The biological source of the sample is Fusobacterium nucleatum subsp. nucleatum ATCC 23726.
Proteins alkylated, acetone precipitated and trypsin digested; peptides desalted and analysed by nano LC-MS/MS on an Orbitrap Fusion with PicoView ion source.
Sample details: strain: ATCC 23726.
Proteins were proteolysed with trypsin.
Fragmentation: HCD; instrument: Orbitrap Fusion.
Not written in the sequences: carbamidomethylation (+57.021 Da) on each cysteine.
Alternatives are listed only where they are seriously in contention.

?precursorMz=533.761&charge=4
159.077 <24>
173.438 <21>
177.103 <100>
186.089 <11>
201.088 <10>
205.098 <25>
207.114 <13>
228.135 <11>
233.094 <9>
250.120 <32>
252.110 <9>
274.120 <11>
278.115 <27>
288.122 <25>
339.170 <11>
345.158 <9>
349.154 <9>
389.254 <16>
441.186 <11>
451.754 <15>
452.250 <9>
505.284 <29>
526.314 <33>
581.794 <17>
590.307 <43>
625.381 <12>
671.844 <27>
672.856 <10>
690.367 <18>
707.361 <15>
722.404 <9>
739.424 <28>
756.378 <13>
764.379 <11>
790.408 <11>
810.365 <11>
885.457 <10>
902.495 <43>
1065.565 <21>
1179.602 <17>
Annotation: internal SA (159.077), a2 (177.103), internal NA (186.089), internal AE (201.088), b2 (205.098), internal LN (228.135), internal YN-CO (250.120), internal HN (252.110), b3-H2O (274.120), internal YN (278.115), internal SAE (288.122), b4-H2O (345.158), internal NAY (349.154), y3 (389.254), y7^2 (451.754), y4 (526.314), y9-NH3^2 (581.794), y9^2 (590.307), y5 (625.381), y10^2 (671.844), y11^2 (707.361), y6-NH3 (722.404), y6 (739.424), y12^2 (764.379), y7-NH3 (885.457), y7 (902.495), y8 (1065.565), y9 (1179.602)
Putative peptide: GFSAELNAYNYYNVHNKK (secure)
Modifications: none; Explained intensity: 79%; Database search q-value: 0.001; Protein: Major outer membrane protein (HMPREF0397_1003, D5RCR8); Precursor neutral mass: 2131.015 Da; Cleavage: one end was not made by the enzyme; Order taken from the database: G1-F2, S3-L6, N16-K18